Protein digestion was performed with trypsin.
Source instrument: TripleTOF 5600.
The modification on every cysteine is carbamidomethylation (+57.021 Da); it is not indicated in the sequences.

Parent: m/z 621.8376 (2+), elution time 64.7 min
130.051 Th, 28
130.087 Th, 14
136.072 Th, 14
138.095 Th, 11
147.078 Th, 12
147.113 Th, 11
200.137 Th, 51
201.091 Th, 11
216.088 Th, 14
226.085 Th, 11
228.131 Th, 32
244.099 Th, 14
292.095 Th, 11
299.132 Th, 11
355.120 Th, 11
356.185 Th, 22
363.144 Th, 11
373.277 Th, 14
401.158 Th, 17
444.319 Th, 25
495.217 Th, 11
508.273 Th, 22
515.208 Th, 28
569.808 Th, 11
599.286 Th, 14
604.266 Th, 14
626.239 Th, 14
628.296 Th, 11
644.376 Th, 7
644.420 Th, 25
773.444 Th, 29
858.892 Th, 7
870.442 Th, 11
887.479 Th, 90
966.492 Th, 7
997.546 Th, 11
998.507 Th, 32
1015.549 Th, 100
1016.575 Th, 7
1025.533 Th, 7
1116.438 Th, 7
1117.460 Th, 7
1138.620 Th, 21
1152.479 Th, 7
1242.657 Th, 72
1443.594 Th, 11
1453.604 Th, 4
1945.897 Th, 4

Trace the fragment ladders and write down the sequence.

The precursor at m/z 621.8376, charge 2+, has a neutral mass of 1241.661 Da.

From the C-terminus, the y series, with water plus one proton (19.018) as its origin:
y1 147.113: +128.095 = K
y3 373.277: +226.164 = tentatively L/I + L/I
y4 444.319: +71.042 = A
y ion 773.444: +329.125 = a stretch of undetermined residues
y ion 887.479: +114.035 = N
y ion 1015.549: +128.070 = Q
From the last y ion up to MH+: 227.12 = maybe A + R, or L/I + N, or Q + V; order not shown

b series, read from the N-terminus, starting from a proton (1.007):
b2 228.131: +227.124 = maybe A + R, or L/I + N, or Q + V; order not shown
b ion 599.286: +371.155 = a stretch of undetermined residues

Between the cleavages of b 599.286 and y 773.444, by the precursor mass: 129.05 = E
Between the cleavages of b 599.286 and y 444.319, by the precursor mass: 200.07 = maybe A + E; order not shown

What the steps support is (227.124 Da)QNE(200.07 Da)A(226.164 Da)K; they leave the rest open.

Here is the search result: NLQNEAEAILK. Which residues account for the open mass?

The gap of 227.124 is NL, calculated 227.127.
The gap of 200.07 is AE, calculated 200.080.
The gap of 226.164 is IL, calculated 226.168.
The peptide's calculated mass is 1241.662 Da.

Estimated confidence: very strong, 99%
Fragment assignments: {"y9+": 1015.549, "y8+": 887.479, "a2+": 200.137, "b2+": 228.131, "y9-NH3+": 998.507, "y7+": 773.444, "y4+": 444.319, "y9++": 508.273, "y1-NH3+": 130.087, "y3+": 373.277, "b5+": 599.286, "y1+": 147.113, "y8-NH3+": 870.442, "y9-H2O+": 997.546}